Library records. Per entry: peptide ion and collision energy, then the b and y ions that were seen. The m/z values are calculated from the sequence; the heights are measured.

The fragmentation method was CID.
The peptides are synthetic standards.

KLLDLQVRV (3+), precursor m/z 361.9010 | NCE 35
[118.086,2] = y1, [187.132,3] = y3 2+, [242.186,14] = b2, [251.161,15] = y4 2+, [274.187,11] = y2,
[292.194,12] = b5 2+, [307.703,5] = y5 2+, [355.270,11] = b3, [356.224,11] = b6 2+, [373.256,100] = y3,
[405.758,8] = b7 2+, [421.758,2] = y7 2+, [470.297,42] = b4, [478.300,2] = y8 2+, [483.808,36] = b8 2+,
[501.314,23] = y4, [583.381,30] = b5, [711.440,4] = b6

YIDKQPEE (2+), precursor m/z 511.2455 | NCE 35
[277.155,26] = b2, [374.156,16] = y3, [392.182,5] = b3, [437.719,11] = b7 2+, [502.214,15] = y4,
[520.277,3] = b4, [630.309,8] = y5, [648.335,15] = b5, [745.388,100] = b6, [858.420,3] = y7,
[874.430,11] = b7

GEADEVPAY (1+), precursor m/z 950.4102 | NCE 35
[350.171,22] = y3, [373.135,5] = b4, [449.239,5] = y4, [502.178,2] = b5, [601.246,100] = b6,
[698.299,3] = b7, [764.346,2] = y7, [769.336,27] = b8

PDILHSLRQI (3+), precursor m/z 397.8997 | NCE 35
[213.087,31] = b2, [288.661,77] = b5 2+, [308.692,15] = y5 2+, [326.171,23] = b3, [332.177,23] = b6 2+,
[377.222,31] = y6 2+, [388.719,8] = b7 2+, [416.262,23] = y3, [433.764,23] = y7 2+, [439.255,23] = b4,
[490.306,69] = y8 2+, [529.346,31] = y4, [530.799,15] = b9 2+, [547.819,100] = y9 2+, [576.314,8] = b5,
[616.378,92] = y5

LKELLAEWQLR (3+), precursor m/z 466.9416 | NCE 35
[175.119,12] = y1, [208.634,2] = y3 2+, [242.186,8] = b2, [288.203,37] = y2, [299.202,7] = b5 2+,
[301.674,45] = y4 2+, [334.721,14] = b6 2+, [366.195,18] = y5 2+, [371.229,3] = b3, [399.242,51] = b7 2+,
[401.714,30] = y6 2+, [416.262,54] = y3, [458.256,11] = y7 2+, [484.313,13] = b4, [492.282,15] = b8 2+,
[514.798,3] = y8 2+, [556.311,29] = b9 2+, [579.319,10] = y9 2+, [597.397,35] = b5, [602.341,100] = y4,
[612.853,9] = b10 2+, [643.367,8] = y10 2+, [668.434,32] = b6, [731.383,27] = y5, [797.477,27] = b7,
[802.421,10] = y6, [983.556,4] = b8

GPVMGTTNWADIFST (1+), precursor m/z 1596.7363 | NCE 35
[543.260,3] = b6, [582.277,1] = y5, [644.307,3] = b7, [653.314,1] = y6, [758.350,5] = b8,
[839.393,3] = y7, [944.429,16] = b9, [953.436,6] = y8, [1015.467,19] = b10, [1054.484,4] = y9,
[1130.494,65] = b11, [1155.532,2] = y10, [1212.553,6] = y11, [1243.578,100] = b12, [1343.594,15] = y12,
[1390.646,77] = b13, [1442.662,13] = y13, [1477.678,43] = b14, [1539.715,2] = y14

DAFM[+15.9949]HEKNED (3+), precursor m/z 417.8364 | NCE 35
[134.045,1] = y1, [187.071,13] = b2, [334.140,1] = b3, [374.142,3] = b6 2+, [377.130,1] = y3,
[386.167,6] = y6 2+, [459.685,26] = y7 2+, [481.175,1] = b4, [495.211,1] = b8 2+, [505.225,2] = y4,
[533.219,100] = y8 2+, [559.732,6] = b9 2+, [568.737,3] = y9 2+, [771.327,1] = y6

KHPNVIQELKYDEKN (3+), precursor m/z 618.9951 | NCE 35
[261.156,1] = y2, [266.161,3] = b2, [390.198,5] = y3, [409.238,1] = b7 2+, [455.237,3] = y7 2+,
[473.759,2] = b8 2+, [505.225,2] = y4, [519.759,1] = y8 2+, [530.301,4] = b9 2+, [576.325,100] = b5,
[583.788,2] = y9 2+, [594.348,2] = b10 2+, [668.289,3] = y5, [689.409,2] = b6, [733.394,19] = b12 2+,
[746.886,1] = y12 2+, [795.412,71] = y13 2+, [796.384,22] = y6, [797.915,8] = b13 2+, [861.962,5] = b14 2+,
[863.942,55] = y14 2+, [946.510,2] = b8

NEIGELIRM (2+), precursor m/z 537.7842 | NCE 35
[244.093,42] = b2, [306.159,37] = y2, [357.177,59] = b3, [359.699,1] = y6 2+, [414.198,6] = b4,
[416.241,4] = y7 2+, [419.243,18] = y3, [463.259,58] = b8 2+, [480.763,4] = y8 2+, [532.328,13] = y4,
[656.325,9] = b6, [661.370,10] = y5, [718.392,100] = y6, [769.409,16] = b7, [831.476,72] = y7,
[925.510,10] = b8

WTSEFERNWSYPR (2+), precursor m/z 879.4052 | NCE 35
[272.172,20] = y2, [288.134,6] = b2, [375.166,3] = b3, [435.235,18] = y3, [468.714,5] = b7 2+,
[489.749,79] = y7 2+, [504.209,9] = b4, [522.267,29] = y4, [554.270,3] = y8 2+, [618.775,6] = b9 2+,
[627.804,100] = y9 2+, [651.277,3] = b5, [662.291,6] = b10 2+, [692.326,14] = y10 2+, [708.346,36] = y5,
[735.842,32] = y11 2+, [780.320,9] = b6, [786.365,14] = y12 2+, [792.349,3] = b12 2+, [822.389,67] = y6,
[936.421,18] = b7, [978.490,27] = y7, [1050.464,17] = b8, [1107.533,3] = y8, [1236.543,14] = b9,
[1254.601,6] = y9, [1323.575,23] = b10, [1470.676,8] = y11, [1486.639,56] = b11, [1583.691,12] = b12